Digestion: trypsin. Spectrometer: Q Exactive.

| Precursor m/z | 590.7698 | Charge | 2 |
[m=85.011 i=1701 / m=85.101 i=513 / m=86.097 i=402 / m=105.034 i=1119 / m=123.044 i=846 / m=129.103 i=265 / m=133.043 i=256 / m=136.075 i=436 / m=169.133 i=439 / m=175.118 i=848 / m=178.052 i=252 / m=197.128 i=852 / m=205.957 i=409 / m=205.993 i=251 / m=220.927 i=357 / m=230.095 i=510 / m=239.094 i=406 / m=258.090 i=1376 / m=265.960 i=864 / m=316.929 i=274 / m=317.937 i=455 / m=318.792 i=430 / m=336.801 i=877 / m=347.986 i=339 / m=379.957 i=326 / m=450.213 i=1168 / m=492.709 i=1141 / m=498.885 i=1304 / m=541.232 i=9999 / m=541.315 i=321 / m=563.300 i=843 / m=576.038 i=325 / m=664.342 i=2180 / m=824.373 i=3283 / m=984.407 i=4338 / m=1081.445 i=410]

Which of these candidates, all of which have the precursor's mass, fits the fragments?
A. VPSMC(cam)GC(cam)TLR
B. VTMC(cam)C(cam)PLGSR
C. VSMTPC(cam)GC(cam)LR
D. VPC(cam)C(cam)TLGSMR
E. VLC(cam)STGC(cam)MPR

D, namely VPC(cam)C(cam)TLGSMR. Number of matched b and y ions: 6 for A, 3 for B, 3 for C, 10 for D and 3 for E.

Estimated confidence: almost certain
Annotation:
175.12  y1+
450.21  y4+
563.30  y5+
664.34  y6+
824.37  y7+
984.41  y8+
492.71  y8++
1081.45  y9+
541.23  y9++
197.13  b2+
169.13  a2+
230.10  internal PC(cam)-CO
258.09  internal PC(cam)
86.10  Imm-L/I
133.04  Imm-C(cam)